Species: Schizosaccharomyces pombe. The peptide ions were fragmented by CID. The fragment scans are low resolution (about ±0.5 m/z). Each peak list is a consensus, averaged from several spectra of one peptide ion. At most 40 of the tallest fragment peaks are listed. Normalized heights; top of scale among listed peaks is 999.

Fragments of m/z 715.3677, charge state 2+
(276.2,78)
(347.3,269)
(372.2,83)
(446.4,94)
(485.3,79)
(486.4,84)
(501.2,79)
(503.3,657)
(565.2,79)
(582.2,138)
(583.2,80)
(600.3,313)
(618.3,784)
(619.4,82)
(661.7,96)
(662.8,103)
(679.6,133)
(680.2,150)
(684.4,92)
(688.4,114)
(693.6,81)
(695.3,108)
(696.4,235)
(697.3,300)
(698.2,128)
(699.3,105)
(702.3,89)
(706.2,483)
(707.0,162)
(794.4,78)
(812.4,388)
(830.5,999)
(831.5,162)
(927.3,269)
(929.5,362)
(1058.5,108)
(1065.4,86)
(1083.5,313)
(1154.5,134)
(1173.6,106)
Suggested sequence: AGQDEVIVDGVATR
Confidence: 0.99
Modified residues: none
Elemental formula: C59H100N18O23
Calculated mass: 1428.7209 Da
Matched intensity: 77%
Residues the ladder does not order: A1-Q3, I7-V8, T13-R14
Matched peaks: y2+ = 276.2 | y3+ = 347.3 | b4+ = 372.2 | y4+ = 446.4 | y5-H2O+ = 485.3 | b5+ = 501.2 | y5+ = 503.3 | b6-H2O+ = 582.2 | b6+ = 600.3 | y6+ = 618.3 | y6+ M+1 = 619.4 | b7-H2O+ = 695.3 | b7-NH3+ = 696.4 | p-H2O++ = 706.2 | b8-H2O+ = 794.4 | b8+ = 812.4 | y8+ = 830.5 | y8+ M+1 = 831.5 | b9+ = 927.3 | y9+ = 929.5 | y10+ = 1058.5 | b11+ = 1083.5 | b12+ = 1154.5 | y11+ = 1173.6